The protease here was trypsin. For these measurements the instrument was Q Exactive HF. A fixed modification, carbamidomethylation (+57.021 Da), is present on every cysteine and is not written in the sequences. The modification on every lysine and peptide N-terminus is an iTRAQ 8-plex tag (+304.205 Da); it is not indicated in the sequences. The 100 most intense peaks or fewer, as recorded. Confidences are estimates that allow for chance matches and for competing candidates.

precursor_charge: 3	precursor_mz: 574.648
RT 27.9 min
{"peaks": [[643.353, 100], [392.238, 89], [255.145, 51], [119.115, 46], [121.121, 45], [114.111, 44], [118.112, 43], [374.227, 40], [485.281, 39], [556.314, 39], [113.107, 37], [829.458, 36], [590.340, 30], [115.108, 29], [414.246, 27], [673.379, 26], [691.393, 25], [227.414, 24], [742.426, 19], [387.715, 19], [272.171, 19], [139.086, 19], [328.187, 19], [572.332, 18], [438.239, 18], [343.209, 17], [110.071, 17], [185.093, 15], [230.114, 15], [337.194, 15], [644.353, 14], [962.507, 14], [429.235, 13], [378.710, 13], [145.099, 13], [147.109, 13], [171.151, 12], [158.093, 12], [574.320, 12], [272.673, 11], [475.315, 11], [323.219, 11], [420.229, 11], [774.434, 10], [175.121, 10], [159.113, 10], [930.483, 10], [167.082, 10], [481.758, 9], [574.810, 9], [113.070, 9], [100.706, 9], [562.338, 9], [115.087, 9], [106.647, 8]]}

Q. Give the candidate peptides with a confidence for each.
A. SPTTTTSVSAAAAPR (prob. 0.99)

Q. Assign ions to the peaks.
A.
113.11  reporter ion
114.11  reporter ion
115.11  reporter ion
118.11  reporter ion
119.12  reporter ion
121.12  reporter ion
158.09  y1-NH3
175.12  y1
230.11  internal-SAA
255.15  y2-NH3
272.17  y2
343.21  y3
392.24  b1
414.25  y4
485.28  y5
556.31  y6
572.33  b3-H2O
590.34  b3
643.35  y7
644.35  y7 iso1
673.38  b4-H2O
691.39  b4
742.43  y8
774.43  b5-H2O
829.46  y9
930.48  y10
962.51  b7-H2O

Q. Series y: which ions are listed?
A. y1, y2, y3, y4, y5, y6, y7, y8, y9 and y10.

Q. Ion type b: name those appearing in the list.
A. b1, b3 and b4.

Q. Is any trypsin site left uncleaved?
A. Zero missed sites.

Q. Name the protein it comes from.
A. ETS domain-containing protein (A0A8C2R038), residues 610 to 624 (not unique: other genes encoding it, 5).